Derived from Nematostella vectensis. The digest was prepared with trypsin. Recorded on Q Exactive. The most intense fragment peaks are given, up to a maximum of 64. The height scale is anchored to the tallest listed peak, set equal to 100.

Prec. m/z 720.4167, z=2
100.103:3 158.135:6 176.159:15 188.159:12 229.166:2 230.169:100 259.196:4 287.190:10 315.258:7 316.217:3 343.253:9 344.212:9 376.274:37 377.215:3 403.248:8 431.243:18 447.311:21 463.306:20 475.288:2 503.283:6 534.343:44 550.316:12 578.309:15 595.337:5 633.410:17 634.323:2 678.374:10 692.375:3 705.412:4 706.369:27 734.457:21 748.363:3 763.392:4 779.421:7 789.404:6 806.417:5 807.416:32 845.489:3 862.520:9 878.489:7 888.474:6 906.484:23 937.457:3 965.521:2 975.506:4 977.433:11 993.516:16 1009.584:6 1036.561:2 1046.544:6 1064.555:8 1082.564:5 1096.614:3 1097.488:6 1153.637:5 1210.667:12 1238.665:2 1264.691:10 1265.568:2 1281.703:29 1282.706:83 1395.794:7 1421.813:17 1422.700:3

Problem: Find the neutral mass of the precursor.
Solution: Using (m/z − 1.00728) × 2, the mass is 1438.819 Da.

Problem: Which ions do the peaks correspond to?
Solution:
376.274 y1 +K[+229.1629]
447.311 y2 +A
534.343 y3 +S
633.410 y4 +V
734.457 y5 +T
862.520 y6 +Q
1009.584 y7 +F
1096.614 y8 +S
1153.637 y9 +G
287.190 b1 +[+229.1629]-G
344.212 b2 +G
431.243 b3 +S
578.309 b4 +F
706.369 b5 +Q
807.416 b6 +T
906.484 b7 +V
993.516 b8 +S
1064.555 b9 +A
845.489 y6-NH3
789.404 b6-H2O
888.474 b7-H2O
975.506 b8-H2O
1046.544 b9-H2O
259.196 a1
316.217 a2
403.248 a3
550.316 a4
678.374 a5
779.421 a6
878.489 a7
965.521 a8
1036.561 a9
230.169 intact tag

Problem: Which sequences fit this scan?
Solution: [+229.1629]-GGSFQTVSAK[+229.1629] (confidence 99%)

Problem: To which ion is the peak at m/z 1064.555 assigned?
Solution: Peak m/z 1064.555 -> b9: the first 9 residues (GGSFQTVSA), charge 1+.